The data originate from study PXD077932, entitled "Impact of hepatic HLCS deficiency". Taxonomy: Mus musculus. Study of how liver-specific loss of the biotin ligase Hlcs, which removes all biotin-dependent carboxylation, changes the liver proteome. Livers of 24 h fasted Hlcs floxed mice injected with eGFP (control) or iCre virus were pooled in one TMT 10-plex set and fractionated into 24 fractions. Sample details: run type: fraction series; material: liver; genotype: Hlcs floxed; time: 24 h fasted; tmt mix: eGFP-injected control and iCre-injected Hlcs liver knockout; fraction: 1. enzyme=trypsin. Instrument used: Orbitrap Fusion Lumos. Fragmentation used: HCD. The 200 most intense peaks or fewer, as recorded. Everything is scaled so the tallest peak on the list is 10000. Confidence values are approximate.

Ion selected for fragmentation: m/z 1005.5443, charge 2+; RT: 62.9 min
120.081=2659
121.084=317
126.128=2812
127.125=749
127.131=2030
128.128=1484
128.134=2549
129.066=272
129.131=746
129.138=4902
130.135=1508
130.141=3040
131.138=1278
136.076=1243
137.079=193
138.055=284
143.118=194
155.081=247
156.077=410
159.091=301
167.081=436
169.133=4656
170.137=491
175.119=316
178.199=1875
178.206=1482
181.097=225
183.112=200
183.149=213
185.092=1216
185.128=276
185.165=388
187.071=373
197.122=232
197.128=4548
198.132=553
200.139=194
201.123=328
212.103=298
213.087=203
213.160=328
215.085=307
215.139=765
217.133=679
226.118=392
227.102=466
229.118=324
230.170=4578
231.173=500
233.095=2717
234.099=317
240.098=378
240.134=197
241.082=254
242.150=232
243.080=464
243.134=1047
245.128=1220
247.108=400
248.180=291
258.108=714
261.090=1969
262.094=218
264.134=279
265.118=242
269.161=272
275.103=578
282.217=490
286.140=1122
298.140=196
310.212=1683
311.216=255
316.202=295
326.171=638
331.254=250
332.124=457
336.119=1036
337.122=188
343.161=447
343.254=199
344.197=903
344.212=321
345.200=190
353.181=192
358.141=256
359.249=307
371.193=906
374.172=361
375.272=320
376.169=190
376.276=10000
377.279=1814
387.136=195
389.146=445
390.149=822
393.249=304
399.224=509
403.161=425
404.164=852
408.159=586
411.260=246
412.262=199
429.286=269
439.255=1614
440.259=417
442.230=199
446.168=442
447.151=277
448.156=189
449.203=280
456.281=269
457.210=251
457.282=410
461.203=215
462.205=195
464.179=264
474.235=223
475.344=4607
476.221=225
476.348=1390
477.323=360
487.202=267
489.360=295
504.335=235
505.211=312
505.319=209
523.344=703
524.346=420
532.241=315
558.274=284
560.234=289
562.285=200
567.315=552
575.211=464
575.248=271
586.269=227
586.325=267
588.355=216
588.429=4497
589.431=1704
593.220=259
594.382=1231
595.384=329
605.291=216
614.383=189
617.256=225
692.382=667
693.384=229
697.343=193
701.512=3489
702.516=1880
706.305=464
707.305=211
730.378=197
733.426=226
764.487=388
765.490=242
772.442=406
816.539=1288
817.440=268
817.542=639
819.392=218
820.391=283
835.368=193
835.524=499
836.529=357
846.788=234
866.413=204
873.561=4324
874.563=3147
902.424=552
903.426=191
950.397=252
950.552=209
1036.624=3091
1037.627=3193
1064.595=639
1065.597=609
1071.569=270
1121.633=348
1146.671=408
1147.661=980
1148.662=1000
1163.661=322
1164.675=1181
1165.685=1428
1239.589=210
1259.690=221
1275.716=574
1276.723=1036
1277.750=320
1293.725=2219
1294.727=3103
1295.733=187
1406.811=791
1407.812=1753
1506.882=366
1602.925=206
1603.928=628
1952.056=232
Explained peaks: {"376.276": "y1 +K(tmt)", "475.344": "y2 +V", "588.429": "y3 +L", "701.512": "y4 +I", "816.539": "y5 +D", "873.561": "y6 +G", "1036.624": "y7 +Y", "1164.675": "y8 +Q", "1293.725": "y9 +E", "1406.811": "y10 +I", "1602.925": "y12 +PV", "261.090": "b2 +EM", "408.159": "b3 +F", "505.211": "b4 +P", "359.249": "y1-NH3", "1146.671": "y8-H2O", "1147.661": "y8-NH3", "1275.716": "y9-H2O", "243.080": "b2-H2O", "390.149": "b3-H2O", "487.202": "b4-H2O", "586.269": "b5-H2O", "233.095": "a2", "169.133": "int(PV-CO)", "185.165": "int(VI-CO)", "197.128": "int(PV)", "201.123": "int(DI-CO)", "213.160": "int(VI)", "215.139": "int(IE-CO)", "217.133": "int(FP-CO)", "229.118": "int(DI)", "240.098": "int(EQ-H2O)", "243.134": "int(IE)", "245.128": "int(FP)", "258.108": "int(EQ)", "286.140": "int(GDI)", "310.212": "int(PVI)", "336.119": "int(YGD)", "344.197": "int(FPV)", "353.181": "int(IEQ-H2O)", "371.193": "int(IEQ)", "376.169": "int(MFP)", "399.224": "int(GDIL)", "439.255": "int(PVIE)", "449.203": "int(YGDI)", "457.282": "int(FPVI)", "464.179": "int(QYGD)", "567.315": "int(PVIEQ)", "730.378": "int(PVIEQY)", "120.081": "imm F", "136.076": "imm Y", "230.170": "tag ion", "126.128": "reporter", "127.125": "reporter", "127.131": "reporter", "128.128": "reporter", "128.134": "reporter", "129.131": "reporter", "129.138": "reporter", "130.135": "reporter", "130.141": "reporter", "131.138": "reporter", "121.084": "imm F iso1", "137.079": "imm Y iso1", "170.137": "int(PV-CO) iso1", "198.132": "int(PV) iso1", "231.173": "tag ion iso1", "234.099": "a2 iso1", "262.094": "b2 iso1", "311.216": "int(PVI) iso1", "337.122": "int(YGD) iso1", "345.200": "int(FPV) iso1", "377.279": "y1 iso1", "440.259": "int(PVIE) iso1", "476.348": "y2 iso1", "589.431": "y3 iso1", "702.516": "y4 iso1", "817.542": "y5 iso1", "874.563": "y6 iso1", "1037.627": "y7 iso1", "1148.662": "y8-NH3 iso1", "1165.685": "y8 iso1", "1294.727": "y9 iso1", "1295.733": "y9 iso2"}
Candidates, best first: {"EMFPVIEQYGDILVK(tmt)": 0.99}
PTMs: a TMT 6/10/11-plex tag on K15
Calculated monoisotopic mass: 2009.0746 Da
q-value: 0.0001
Observed mass: 2009.074 Da
Order not fixed by the main ion series: E1-M2